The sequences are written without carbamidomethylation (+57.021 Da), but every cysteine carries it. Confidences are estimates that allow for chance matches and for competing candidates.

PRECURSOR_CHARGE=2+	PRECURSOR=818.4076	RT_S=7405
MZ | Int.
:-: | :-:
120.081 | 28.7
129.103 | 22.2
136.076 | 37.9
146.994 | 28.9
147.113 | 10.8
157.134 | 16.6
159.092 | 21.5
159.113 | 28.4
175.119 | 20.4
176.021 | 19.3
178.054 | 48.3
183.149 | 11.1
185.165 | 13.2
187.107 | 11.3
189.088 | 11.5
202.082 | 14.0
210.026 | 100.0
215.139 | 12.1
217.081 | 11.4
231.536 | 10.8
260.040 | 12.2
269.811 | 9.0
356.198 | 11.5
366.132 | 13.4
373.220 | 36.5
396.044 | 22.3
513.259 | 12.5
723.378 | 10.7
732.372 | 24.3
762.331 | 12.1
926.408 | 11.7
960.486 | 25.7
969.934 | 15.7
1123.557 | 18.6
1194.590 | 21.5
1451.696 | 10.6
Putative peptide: AIQEAYEVLMDPTR
Assignment confidence: confident, 99%
Mods: none
Monoisotopic mass: 1634.7974 Da
Precursor mass error: +2.0 ppm
Share of listed intensity explained: 32%
Precursor neutral mass: 1634.801 Da
Peak labels: y1 175.12; y3 373.22; y6 732.37; y8 960.49; y9 1123.56; y10 1194.59; y12 1451.70; b5 513.26; y3-NH3 356.20; a2 157.13; imm. Y 136.08

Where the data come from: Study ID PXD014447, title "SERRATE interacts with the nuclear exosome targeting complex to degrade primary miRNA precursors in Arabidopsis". Taxon: Arabidopsis thaliana. The protease used was trypsin. Tandem mass spectra were obtained on Q Exactive.